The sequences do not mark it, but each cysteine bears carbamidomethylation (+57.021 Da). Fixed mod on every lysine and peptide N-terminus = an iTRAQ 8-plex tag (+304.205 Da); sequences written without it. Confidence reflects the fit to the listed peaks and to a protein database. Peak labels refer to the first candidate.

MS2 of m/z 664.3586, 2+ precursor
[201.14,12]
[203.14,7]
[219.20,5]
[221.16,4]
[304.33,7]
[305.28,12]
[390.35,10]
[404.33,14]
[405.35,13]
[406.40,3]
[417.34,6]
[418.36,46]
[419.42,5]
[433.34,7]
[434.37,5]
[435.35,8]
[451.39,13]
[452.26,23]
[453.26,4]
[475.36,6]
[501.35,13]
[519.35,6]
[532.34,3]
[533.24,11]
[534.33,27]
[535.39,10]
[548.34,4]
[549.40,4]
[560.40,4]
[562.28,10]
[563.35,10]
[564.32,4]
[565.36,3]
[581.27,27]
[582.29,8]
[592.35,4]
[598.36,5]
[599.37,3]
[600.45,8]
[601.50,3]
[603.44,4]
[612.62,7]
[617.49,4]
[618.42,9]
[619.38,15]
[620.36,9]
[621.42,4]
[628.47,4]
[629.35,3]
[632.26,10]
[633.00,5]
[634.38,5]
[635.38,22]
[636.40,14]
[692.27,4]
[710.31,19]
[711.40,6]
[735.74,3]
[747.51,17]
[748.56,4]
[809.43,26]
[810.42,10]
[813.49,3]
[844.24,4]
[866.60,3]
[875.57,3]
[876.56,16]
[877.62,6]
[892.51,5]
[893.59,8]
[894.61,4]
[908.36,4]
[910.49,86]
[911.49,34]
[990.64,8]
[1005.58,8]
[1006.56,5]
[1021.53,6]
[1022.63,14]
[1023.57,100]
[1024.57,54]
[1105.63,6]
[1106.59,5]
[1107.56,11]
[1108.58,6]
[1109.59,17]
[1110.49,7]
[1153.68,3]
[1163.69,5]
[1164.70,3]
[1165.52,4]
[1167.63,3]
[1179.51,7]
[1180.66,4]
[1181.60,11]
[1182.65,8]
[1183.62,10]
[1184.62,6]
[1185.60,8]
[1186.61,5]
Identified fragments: 452.26 [y3 +NYR] | 581.27 [y4 +E] | 710.31 [y5 +E] | 809.43 [y6 +V] | 910.49 [y7 +T] | 418.36 [b1 +L] | 519.35 [b2 +T] | 618.42 [b3 +V] | 747.51 [b4 +E] | 876.56 [b5 +E] | 990.64 [b6 +N] | 1153.68 [b7 +Y] | 692.27 [y5-H2O] | 892.51 [y7-H2O] | 501.35 [b2-H2O] | 600.45 [b3-H2O] | 390.35 [a1] | 419.42 [b1 isotope] | 453.26 [y3 isotope] | 582.29 [y4 isotope] | 601.50 [b3-H2O isotope] | 711.40 [y5 isotope] | 748.56 [b4 isotope] | 810.42 [y6 isotope] | 877.62 [b5 isotope] | 911.49 [y7 isotope]
Candidate sequences:
  LTVEENYR (confident)
Molecular formula: C51[13C]7H94N15[15N]O19 | Calculated mass: 1326.7086 Da | Share of listed intensity explained: 38% | Cleavages seen: 7 of 7 | Protein match: Melanoma inhibitory activity protein 2 (Mia2, A0A8I5ZSK4) | Position in protein: 1004-1011

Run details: The sample was obtained from Rattus rattus. Sample conditions: material: INS-1E insulinoma cells; strain: INS-1E. Proteolytic enzyme: trypsin. The measurements used LTQ Orbitrap Velos as the mass spectrometer and CID for fragmentation. Expect fragment mass errors of up to 0.5 m/z.